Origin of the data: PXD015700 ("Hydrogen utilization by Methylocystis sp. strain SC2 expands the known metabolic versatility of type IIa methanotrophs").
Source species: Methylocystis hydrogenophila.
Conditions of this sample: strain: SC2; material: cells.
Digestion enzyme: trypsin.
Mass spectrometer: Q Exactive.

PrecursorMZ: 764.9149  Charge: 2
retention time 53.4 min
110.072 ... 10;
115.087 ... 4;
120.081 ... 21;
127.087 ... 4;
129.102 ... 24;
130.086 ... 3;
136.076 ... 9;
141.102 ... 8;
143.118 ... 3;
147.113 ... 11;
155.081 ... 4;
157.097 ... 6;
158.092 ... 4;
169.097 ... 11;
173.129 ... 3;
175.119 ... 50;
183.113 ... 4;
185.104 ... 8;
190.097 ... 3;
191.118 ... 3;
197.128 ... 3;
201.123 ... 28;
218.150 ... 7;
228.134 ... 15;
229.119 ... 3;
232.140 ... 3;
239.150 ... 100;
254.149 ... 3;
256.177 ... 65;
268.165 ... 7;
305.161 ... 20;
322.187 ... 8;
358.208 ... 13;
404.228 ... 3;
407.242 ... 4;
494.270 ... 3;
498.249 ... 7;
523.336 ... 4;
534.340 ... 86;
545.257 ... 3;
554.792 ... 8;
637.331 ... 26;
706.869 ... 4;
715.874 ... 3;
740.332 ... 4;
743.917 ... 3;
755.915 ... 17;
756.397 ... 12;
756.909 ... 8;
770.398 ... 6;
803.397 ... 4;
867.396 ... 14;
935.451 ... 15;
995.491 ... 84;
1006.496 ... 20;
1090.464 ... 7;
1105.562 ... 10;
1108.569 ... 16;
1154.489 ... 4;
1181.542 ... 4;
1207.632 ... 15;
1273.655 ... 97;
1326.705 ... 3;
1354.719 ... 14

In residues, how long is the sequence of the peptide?
15 residues long.

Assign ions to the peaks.
175.119 [y1], 322.187 [y2], 534.340 [y4], 935.451 [y9], 1006.496 [y10], 1105.562 [y11], 1273.655 [y13], 637.331 [y13++], 256.177 [b2], 523.336 [b5], 995.491 [b11], 498.249 [b11++], 1108.569 [b12], 554.792 [b12++], 1354.719 [b14], 158.092 [y1-NH3], 305.161 [y2-NH3], 404.228 [y3-NH3], 706.869 [y14-NH3++], 239.150 [b2-NH3], 407.242 [b4-NH3], 755.915 [precursor-H2O++], 756.397 [precursor-NH3++], 141.102 [int PA-CO], 169.097 [int PA], 201.123 [int DI-CO], 228.134 [int VAG], 229.119 [int DI], 268.165 [int PAV], 120.081 [immonium F]

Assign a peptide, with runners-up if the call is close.
VRPAVAGDGGDIVFR
How sure: very strong
Other candidates: none

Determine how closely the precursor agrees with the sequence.
With a calculated m/z of 764.9152, the error comes to -0.3 ppm.

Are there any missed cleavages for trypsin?
It has none.

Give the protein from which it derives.
Iron transporter (LMG27198_18160, A0A9W6GTZ3, Methylocystis echinoides), residues 126 to 140 (shared; other genes: 2).